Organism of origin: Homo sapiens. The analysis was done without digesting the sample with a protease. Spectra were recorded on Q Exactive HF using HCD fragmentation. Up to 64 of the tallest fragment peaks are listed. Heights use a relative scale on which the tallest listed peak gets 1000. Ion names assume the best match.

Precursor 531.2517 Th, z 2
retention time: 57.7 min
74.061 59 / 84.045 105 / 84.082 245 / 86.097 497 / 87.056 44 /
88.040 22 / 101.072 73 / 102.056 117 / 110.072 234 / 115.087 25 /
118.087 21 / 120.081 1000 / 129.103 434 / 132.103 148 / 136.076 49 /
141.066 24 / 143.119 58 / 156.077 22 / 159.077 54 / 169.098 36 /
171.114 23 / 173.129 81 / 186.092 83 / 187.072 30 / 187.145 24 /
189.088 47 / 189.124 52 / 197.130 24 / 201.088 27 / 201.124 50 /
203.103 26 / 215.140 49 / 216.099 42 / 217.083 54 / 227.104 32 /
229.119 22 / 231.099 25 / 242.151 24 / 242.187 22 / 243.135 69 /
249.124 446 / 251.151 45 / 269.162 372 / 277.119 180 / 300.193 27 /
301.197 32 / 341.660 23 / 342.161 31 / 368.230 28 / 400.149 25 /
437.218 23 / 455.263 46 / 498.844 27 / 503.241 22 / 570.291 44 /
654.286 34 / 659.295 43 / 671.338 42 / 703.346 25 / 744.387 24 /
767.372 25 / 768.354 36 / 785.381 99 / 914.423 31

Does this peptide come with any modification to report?
Nope.

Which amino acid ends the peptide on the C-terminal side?
Residue: leucine or isoleucine (L/I).

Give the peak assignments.
132.103: y1
269.162: y2
368.230: y3
455.263: y4
570.291: y5
671.338: y6
785.381: y7
914.423: y8
277.119: b2
251.151: y2-H2O
767.372: y7-H2O
768.354: y7-NH3
249.124: a2
189.088: internal TD-CO
216.099: internal NT
217.083: internal TD
74.061: immonium T
84.045: immonium E-H2O
86.097: immonium L/I
87.056: immonium N
88.040: immonium D
102.056: immonium E
110.072: immonium H
120.081: immonium F

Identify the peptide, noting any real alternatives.
FENTDSVHL [99%]

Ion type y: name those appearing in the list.
y1, y2, y3, y4, y5, y6, y7 and y8.

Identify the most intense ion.
The peak at m/z 120.081 is immonium F: the immonium ion of phenylalanine.

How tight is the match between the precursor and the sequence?
The calculated m/z is 531.2485, so the error is +5.9 ppm.